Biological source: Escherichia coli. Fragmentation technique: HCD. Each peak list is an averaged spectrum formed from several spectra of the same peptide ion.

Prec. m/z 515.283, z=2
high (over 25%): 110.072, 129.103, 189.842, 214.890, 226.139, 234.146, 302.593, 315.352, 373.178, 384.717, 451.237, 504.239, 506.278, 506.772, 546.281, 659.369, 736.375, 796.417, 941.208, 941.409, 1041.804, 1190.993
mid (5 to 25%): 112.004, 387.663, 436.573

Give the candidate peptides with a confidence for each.
  NFRQLHSK	almost certain

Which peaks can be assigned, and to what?
234.146 y2
384.717 y6++
546.281 b4
659.369 b5
796.417 b6
129.103 y1-H2O
506.278 parent-H2O++
506.772 parent-NH3++
110.072 immonium H

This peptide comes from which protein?
Transketolase 1 (tktA, P27302), residues 89 to 96; it is shared, with other genes numbering 1.

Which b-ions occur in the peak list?
b4, b5 and b6.

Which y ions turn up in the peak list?
y2 and y6.

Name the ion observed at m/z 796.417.
The peak at m/z 796.417 comes from b6, that is, the first 6 residues (NFRQLH), charge 1+.